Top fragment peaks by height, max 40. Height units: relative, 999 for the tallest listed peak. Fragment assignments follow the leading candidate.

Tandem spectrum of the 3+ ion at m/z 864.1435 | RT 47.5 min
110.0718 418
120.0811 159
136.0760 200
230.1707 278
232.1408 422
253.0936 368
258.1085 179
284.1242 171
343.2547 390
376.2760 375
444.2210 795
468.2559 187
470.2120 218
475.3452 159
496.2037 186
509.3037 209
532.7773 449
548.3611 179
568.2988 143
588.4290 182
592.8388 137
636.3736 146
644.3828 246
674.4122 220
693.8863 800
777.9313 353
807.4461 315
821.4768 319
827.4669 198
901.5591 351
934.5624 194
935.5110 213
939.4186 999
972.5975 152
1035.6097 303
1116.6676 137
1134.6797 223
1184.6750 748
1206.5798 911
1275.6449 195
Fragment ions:
| m/z | ion |
|---|---|
| 376.2760 | y1 |
| 475.3452 | y2 |
| 588.4290 | y3 |
| 901.5591 | y6 |
| 972.5975 | y7 |
| 1184.6750 | y9 |
| 592.8388 | y9^2+ |
| 644.3828 | b4 |
| 807.4461 | b5 |
| 935.5110 | b6 |
| 1275.6449 | b10-H2O |
| 284.1242 | int. PDA |
| 136.0760 | immonium Y |
| 230.1707 | tag ion |
Putative peptide: [TMT6plex]-AIETYQEAASLPDAPTDLVK[TMT6plex] (confidence 90%)
Modifications: a TMT 6/10/11-plex tag on the N-terminus and a TMT 6/10/11-plex tag on K20 | Chemical formula: C110[13C]8H190N24[15N]2O38 | Theoretical neutral mass: 2589.3943 Da | Precursor error: +5.5 ppm | Cleavages seen: 9 of 19 | Stretches of unproven order: A1-T4, E7-L11, P12-D13, P15-D17
Likely interfering peptide: [TMT6plex]-IPAYFITVHDPAVPPGEDPDGR (3+), giving y2 232.1408, y4 444.2210, b4 674.4122, b5 821.4768, b6 934.5624, y9 939.4186, b7 1035.6097, b8 1134.6797, y12 1206.5798

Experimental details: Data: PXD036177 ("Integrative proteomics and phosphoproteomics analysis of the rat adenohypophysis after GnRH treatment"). The sample under study is from Rattus norvegicus. Protein cleavage by trypsin. The spectra come from Q Exactive HF, and fragmentation was by HCD.